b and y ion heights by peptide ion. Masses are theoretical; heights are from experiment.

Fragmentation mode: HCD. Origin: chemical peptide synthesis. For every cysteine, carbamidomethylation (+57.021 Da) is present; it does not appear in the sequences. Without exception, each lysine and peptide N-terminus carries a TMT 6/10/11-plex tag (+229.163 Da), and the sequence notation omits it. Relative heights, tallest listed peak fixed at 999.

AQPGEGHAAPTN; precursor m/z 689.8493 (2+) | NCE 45
133.061	100	y(1)
234.108	330	y(2)
301.207	370	b(1)
331.161	260	y(3)
402.198	30	y(4)
429.266	999	b(2)
453.735	300	b(7)++
489.254	70	b(8)++
526.319	30	b(3)
583.340	150	b(4)
712.383	440	b(5)
769.404	919	b(6)
906.463	120	b(7)
977.500	40	b(8)

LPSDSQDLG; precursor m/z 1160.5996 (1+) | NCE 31
343.254	999	b(1)
432.209	10	y(4)
440.307	50	b(2)
519.241	10	y(5)
527.339	80	b(3)
642.366	709	b(4)
729.398	100	b(5)
818.353	410	y(8)
857.457	100	b(6)
972.484	500	b(7)
1085.568	150	b(8)

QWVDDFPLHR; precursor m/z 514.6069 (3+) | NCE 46
120.081	869	immonium F
156.593	10	y(2)++
175.119	480	y(1)
261.661	70	y(4)++
312.178	230	y(2)
358.229	999	b(1)
425.262	270	y(3)
522.315	470	y(4)
544.308	440	b(2)
643.377	70	b(3)
669.383	130	y(5)
758.403	140	b(4)
784.410	20	y(6)
873.430	170	b(5)
899.437	20	y(7)